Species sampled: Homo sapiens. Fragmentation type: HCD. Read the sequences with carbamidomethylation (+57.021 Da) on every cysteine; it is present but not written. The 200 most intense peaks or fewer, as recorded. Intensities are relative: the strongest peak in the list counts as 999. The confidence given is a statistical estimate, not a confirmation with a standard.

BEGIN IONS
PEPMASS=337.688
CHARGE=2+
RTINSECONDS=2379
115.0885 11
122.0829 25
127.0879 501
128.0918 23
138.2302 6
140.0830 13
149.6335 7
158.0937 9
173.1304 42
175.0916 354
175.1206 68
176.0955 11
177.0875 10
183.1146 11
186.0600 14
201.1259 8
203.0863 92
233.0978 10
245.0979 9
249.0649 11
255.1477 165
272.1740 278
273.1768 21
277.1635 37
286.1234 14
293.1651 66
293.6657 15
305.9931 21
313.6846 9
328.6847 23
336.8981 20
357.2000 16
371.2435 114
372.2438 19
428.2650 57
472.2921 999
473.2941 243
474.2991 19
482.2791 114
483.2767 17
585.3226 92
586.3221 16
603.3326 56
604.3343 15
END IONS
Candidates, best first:
#1 AMTVPR, 99%
Formula: C28H51N9O8S; Theoretical neutral mass: 673.3581 Da; Explained intensity: 75%; Cleavages seen: 5 of 5
Interpreted peaks:
y1-NH3+ 158.0937
int(TV-CO) 173.1304
a2+ 175.0916
y1+ 175.1206
a2+ M+1 176.0955
int(TV-H2O) 183.1146
int(TV) 201.1259
b2+ 203.0863
int(MT) 233.0978
y2-NH3+ 255.1477
y2+ 272.1740
y2+ M+1 273.1768
b3-H2O+ 286.1234
y5-H2O++ 293.1651
y5-H2O++ M+1 293.6657
parent-H2O++ 328.6847
y3+ 371.2435
y3+ M+1 372.2438
y4+ 472.2921
y4+ M+1 473.2941
y4+ M+2 474.2991
y5-H2O+ 585.3226
y5-H2O+ M+1 586.3221
y5+ 603.3326
y5+ M+1 604.3343